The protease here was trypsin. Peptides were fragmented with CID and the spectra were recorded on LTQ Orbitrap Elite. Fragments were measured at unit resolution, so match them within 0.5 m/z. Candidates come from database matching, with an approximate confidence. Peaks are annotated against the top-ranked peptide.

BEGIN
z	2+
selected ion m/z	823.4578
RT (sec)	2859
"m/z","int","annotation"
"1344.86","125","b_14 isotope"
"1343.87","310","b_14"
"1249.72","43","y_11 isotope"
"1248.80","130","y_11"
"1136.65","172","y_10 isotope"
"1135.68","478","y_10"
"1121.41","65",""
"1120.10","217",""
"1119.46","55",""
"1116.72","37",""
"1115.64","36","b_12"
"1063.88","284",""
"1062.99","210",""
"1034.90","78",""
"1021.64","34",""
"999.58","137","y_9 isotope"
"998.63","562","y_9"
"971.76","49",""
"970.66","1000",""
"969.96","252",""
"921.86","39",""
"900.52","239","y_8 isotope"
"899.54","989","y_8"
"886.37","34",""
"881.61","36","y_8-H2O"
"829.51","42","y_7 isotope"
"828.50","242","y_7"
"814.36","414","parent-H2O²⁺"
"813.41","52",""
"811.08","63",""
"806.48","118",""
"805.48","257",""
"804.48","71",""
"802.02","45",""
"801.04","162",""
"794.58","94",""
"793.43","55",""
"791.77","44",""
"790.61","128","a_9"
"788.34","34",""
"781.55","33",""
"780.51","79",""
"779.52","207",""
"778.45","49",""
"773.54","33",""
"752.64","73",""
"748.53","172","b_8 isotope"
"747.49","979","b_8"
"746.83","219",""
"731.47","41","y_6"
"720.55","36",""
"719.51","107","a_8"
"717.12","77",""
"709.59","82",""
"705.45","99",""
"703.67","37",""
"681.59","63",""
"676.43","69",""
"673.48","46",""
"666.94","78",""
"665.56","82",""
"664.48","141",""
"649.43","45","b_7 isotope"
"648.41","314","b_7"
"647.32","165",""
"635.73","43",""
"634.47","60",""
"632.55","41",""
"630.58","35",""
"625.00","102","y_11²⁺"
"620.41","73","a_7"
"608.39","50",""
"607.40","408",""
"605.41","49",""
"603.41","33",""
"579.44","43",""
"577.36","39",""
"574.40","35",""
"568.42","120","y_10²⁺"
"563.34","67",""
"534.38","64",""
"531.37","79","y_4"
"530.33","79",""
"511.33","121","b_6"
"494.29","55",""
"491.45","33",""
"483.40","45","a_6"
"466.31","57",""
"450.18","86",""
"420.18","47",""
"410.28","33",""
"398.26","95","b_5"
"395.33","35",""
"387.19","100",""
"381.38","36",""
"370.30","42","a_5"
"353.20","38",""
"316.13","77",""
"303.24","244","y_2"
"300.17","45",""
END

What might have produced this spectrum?
AAAALLHVAPAELDQR (confidence 99%)

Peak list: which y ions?
y2, y4, y6, y7, y8, y9, y10 and y11.

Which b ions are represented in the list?
b5, b6, b7, b8, b12 and b14.

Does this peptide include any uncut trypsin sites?
It has none.

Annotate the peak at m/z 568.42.
The peak at m/z 568.42 comes from y_10²⁺, that is, the last 10 residues (HVAPAELDQR), charge 2+.